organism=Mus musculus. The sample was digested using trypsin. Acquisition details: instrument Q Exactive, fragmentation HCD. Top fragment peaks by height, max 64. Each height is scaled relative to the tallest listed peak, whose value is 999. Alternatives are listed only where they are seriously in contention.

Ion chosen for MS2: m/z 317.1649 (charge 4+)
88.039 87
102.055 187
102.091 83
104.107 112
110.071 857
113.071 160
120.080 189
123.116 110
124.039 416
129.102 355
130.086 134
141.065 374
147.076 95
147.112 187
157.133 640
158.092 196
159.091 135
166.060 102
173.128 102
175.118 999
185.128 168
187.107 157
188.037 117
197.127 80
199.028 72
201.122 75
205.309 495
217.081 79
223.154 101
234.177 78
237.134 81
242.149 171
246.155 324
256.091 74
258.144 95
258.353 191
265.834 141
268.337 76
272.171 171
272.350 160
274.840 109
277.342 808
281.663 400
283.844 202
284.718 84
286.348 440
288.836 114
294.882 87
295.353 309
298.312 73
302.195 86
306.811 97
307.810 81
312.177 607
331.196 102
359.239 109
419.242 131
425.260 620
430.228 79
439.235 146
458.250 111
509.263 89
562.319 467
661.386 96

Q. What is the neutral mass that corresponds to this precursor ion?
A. A neutral mass of 1264.630 Da follows from (m/z − 1.00728) × 4.

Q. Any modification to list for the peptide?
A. Yes, the peptide has oxidation on M4.

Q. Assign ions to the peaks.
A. y1 = 175.12, y2 = 312.18, y3 = 425.26, y4 = 562.32, y4²⁺ = 281.66, y5 = 661.39, y5²⁺ = 331.20, y7²⁺ = 439.24, b2 = 185.13, b3 = 242.15, y1-NH3 = 158.09, y7-H2O²⁺ = 430.23, a2 = 157.13, D immonium = 88.04, H immonium = 110.07

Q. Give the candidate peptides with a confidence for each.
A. ALGM[+15.9949]DTVHIHR
Estimated probability: 99%

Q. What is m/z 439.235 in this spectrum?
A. Assignment for m/z 439.235: y7²⁺, i.e. the last 7 residues (DTVHIHR), charge 2+.

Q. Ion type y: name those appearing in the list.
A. y1, y2, y3, y4, y5 and y7.

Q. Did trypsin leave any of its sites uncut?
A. The peptide contains none.

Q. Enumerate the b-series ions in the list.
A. b2 and b3.